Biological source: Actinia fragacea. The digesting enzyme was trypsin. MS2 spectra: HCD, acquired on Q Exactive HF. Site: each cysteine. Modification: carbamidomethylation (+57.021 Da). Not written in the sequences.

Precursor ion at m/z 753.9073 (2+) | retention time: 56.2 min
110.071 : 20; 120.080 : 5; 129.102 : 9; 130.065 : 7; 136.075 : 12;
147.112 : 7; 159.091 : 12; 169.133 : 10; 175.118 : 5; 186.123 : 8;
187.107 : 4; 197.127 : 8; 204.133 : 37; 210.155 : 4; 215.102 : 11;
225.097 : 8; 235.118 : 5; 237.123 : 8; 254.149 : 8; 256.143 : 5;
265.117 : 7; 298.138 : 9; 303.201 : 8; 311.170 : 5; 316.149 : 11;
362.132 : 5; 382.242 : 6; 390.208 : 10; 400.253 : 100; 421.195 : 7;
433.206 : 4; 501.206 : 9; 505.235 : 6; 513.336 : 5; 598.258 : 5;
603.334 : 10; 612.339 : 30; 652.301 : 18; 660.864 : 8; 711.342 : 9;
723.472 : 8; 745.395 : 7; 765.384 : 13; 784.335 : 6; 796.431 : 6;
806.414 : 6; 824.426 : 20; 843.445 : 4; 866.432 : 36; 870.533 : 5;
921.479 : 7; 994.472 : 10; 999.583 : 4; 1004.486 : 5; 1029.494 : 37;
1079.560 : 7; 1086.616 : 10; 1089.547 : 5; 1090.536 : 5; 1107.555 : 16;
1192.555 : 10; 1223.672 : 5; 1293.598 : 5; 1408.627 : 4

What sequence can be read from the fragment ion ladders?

Precursor at m/z 753.9073 and 2+, hence neutral mass 1505.800 Da.

y series, C-terminal end first, starting from the mass of water plus a proton (19.018):
y1 147.112: +128.094 = K
y2 204.133: +57.021 = G
y3 303.201: +99.068 = V
y4 400.253: +97.052 = P
y5 513.336: +113.083 = L/I
y7 723.472: +210.136 = possibly L/I + P (order not shown)
y8 870.533: +147.061 = F
y9 999.583: +129.050 = E
y10 1086.616: +87.033 = S
y11 1223.672: +137.056 = H
Subtract the last y ion from the whole peptide (MH+): 283.14 = possibly P + W (order not shown)

b series, reading in from the N-terminus, initial value a proton (1.007):
b? 421.195: +420.188 = a gap, not read here
b? 784.335: +363.140 = a gap, not read here
b? 994.472: +210.137 = possibly L/I + P (order not shown)
b? 1107.555: +113.083 = L/I

The steps fix <gap 283.14>HSEF<gap 210.137>LPVGK, where a mass stands for residues that they leave open. L stands for leucine or isoleucine, which have the same mass.

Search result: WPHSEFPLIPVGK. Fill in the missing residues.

- WP: calculated 283.132, observed 283.14
- PL: calculated 210.137, observed 210.137
Whole peptide: calculated 1505.803 Da, measured 1505.800.

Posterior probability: 99%
Assignments:
400.253	y4
204.133	y2
612.339	y11^2
110.071	imm(H)
1107.555	b9
159.091	imm(W)
1086.616	y10
603.334	y11-H2O^2
994.472	b8
169.133	internal PV-CO
129.102	y1-H2O
501.206	internal HSEF
225.097	internal HS
660.864	y12^2
723.472	y7
303.201	y3
254.149	internal PVG
186.123	y2-H2O
197.127	internal PV
147.112	y1
745.395	precursor-NH3^2
1079.560	a9
421.195	b3
382.242	y4-H2O
784.335	b6
1223.672	y11
235.118	internal PH
870.533	y8
256.143	a2
598.258	internal PHSEF
513.336	y5
120.080	imm(F)
1089.547	b9-H2O
187.107	y2-NH3
999.583	y9